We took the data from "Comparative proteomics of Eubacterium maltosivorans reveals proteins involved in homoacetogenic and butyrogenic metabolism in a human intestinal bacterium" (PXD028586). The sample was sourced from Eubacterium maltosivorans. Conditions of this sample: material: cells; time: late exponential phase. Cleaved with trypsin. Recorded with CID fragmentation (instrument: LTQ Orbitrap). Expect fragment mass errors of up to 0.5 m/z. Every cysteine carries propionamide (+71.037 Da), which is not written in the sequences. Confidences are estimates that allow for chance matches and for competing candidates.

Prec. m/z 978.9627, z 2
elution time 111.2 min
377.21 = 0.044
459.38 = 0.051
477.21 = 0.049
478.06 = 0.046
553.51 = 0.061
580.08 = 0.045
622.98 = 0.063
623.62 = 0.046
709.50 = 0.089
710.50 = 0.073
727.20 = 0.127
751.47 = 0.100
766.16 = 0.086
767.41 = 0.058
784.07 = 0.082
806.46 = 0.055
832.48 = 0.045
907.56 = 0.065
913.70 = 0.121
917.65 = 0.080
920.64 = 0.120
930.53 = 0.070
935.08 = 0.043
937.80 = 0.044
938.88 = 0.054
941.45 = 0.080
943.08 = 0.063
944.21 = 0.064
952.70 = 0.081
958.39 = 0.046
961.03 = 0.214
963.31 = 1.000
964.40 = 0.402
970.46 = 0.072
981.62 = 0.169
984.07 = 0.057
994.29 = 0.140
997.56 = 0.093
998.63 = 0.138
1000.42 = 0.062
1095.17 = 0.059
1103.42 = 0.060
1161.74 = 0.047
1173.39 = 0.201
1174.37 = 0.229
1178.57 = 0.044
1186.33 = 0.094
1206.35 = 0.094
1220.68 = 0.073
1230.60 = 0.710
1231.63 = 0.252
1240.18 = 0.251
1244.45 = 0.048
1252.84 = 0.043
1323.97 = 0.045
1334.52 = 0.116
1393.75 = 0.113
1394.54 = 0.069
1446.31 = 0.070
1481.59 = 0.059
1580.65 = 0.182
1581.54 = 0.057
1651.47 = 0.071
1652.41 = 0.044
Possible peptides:
#1 AFEESYGPIPDGAFVAMR 99%
PTMs: none
Formula: C89H129N21O27S
Precursor mass error: +1.1 ppm
Cleavages seen: 9 of 17
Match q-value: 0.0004
From protein: Cyclase family protein (CPZ25_002785, A0A4P9C4T9)
Protein positions: 118-135
Species: Eubacterium maltosivorans
Neutral mass: 1955.911 Da
Order not fixed by the main ion series: A1-E4, P8-I9, P10-D11, G12-A13, A16-R18
Matched peaks: 377.21 [y3]; 751.47 [y7]; 963.31 [y9]; 1173.39 [y11]; 1230.60 [y12]; 1393.75 [y13]; 477.21 [b4]; 727.20 [b6]; 784.07 [b7]; 994.29 [b9]; 1206.35 [b11]; 1334.52 [b13]; 1481.59 [b14]; 1580.65 [b15]; 766.16 [b7-H2O]; 964.40 [y9 13C]; 1231.63 [y12 13C]; 1581.54 [b15 13C]